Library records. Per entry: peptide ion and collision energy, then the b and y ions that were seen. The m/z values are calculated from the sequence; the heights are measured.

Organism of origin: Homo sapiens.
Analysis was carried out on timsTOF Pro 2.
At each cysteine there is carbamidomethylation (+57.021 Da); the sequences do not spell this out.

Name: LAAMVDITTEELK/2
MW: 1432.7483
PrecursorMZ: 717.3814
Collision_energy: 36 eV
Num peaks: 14
256.166 86 b3+
260.197 73 y2+
387.206 100 b4+
389.239 51 y3+
486.274 51 b5+
601.301 15 b6+
619.330 34 y5+
720.377 75 y6+
833.461 65 y7+
948.488 63 y8+
1047.557 61 y9+
1178.597 62 y10+
1249.634 15 y11+
1320.672 14 y12+

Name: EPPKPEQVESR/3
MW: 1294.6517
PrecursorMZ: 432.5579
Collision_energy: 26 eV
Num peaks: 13
262.151 88 y2+
391.194 92 y3+
422.712 100 y7++
452.250 23 b4+
486.759 69 y8++
490.262 66 y4+
517.761 92 b9++
535.285 86 y9++
618.321 78 y5+
747.363 58 y6+
844.416 54 y7+
905.473 35 b8+
972.511 16 y8+

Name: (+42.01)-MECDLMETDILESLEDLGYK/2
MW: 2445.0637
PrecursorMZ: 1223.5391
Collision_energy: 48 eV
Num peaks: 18
303.101 13 b2+
310.176 54 y2+
367.198 82 y3+
463.132 100 b3+
480.282 26 y4+
578.159 44 b4+
595.309 49 y5+
691.243 70 b5+
724.351 59 y6+
822.283 49 b6+
837.435 47 y7+
924.467 44 y8+
951.326 40 b7+
1052.373 40 b8+
1053.510 12 y9+
1166.594 39 y10+
1279.678 12 y11+
1280.484 12 b10+

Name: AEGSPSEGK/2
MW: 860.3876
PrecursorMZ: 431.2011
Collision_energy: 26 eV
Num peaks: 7
333.177 19 y3+
420.209 68 y4+
517.262 100 y5+
529.225 72 b6+
604.294 46 y6+
661.315 88 y7+
790.358 81 y8+

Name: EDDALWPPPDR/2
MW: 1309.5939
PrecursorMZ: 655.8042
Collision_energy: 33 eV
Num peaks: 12
290.146 7 y2+
360.104 21 b3+
387.199 6 y3+
431.141 17 b4+
484.251 5 y4+
544.225 15 b5+
581.304 100 y5+
730.304 5 b6+
767.383 13 y6+
827.357 2 b7+
880.468 6 y7+
1066.532 1 y9+

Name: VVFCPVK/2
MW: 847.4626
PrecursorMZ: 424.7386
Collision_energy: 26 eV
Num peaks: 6
343.234 61 y3+
503.265 52 y4+
506.243 11 b4+
603.296 20 b5+
650.333 100 y5+
749.401 21 y6+

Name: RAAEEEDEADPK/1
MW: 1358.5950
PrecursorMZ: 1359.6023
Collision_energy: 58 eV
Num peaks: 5
557.268 100 b5+
686.310 63 b6+
801.337 35 b7+
930.380 16 b8+
1116.444 56 b10+

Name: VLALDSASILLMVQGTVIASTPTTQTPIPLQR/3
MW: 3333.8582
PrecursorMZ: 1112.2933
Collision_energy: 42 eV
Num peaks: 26
213.160 73 b2+
284.197 46 b3+
303.178 49 y2+
397.281 31 b4+
476.782 53 y8++
512.308 27 b5+
513.314 100 y4+
599.340 13 b6+
626.356 86 y11++
670.377 57 b7+
720.396 45 y13++
723.451 78 y6+
755.915 59 y14++
757.409 43 b8+
824.499 49 y7+
870.493 14 b9+
912.515 60 y17++
941.026 29 y18++
952.557 60 y8+
983.577 14 b10+
1005.055 30 y19++
1054.589 14 y20++
1096.661 13 b11+
1176.651 57 y22++
1251.706 28 y11+
1326.770 27 b13+

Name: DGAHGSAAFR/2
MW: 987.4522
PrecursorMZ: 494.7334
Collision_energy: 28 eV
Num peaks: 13
322.187 12 y2+
381.152 17 b4+
393.224 15 y3+
438.173 4 b5+
464.262 3 y4+
525.205 3 b6+
551.294 41 y5+
596.242 17 b7+
608.315 100 y6+
667.279 10 b8+
745.374 11 y7+
814.348 3 b9+
816.411 8 y8+

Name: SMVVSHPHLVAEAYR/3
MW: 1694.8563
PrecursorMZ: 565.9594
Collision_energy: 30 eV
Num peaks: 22
219.080 51 b2+
318.148 23 b3+
321.157 9 b6++
409.219 7 y3+
417.217 31 b4+
438.213 26 b8++
479.759 32 y8++
504.249 62 b5+
528.285 100 y9++
538.262 26 y4+
596.815 39 y10++
609.299 50 y5+
640.331 54 y11++
641.308 17 b6+
679.848 21 b13++
689.865 81 y12++
708.367 44 y6+
739.399 68 y13++
804.919 36 y14++
821.452 84 y7+
958.510 15 y8+
1055.563 32 y9+

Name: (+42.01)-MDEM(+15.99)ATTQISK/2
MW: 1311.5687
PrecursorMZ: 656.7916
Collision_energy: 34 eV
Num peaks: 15
234.145 32 y2+
289.085 51 b2+
347.229 99 y3+
418.128 34 b3+
475.287 27 y4+
565.163 43 b4+
576.335 100 y5+
636.200 35 b5+
677.383 85 y6+
737.248 34 b6+
748.420 99 y7+
838.296 14 b7+
895.455 52 y8+
1024.498 12 y9+
1139.525 45 y10+

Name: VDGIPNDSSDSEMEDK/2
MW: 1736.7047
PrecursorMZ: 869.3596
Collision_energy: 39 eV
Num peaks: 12
215.103 6 b2+
272.124 100 b3+
385.208 29 b4+
482.261 13 b5+
522.223 21 y4+
596.304 34 b6+
738.297 6 y6+
853.324 11 y7+
885.395 14 b9+
940.356 6 y8+
1027.388 13 y9+
1353.511 7 y12+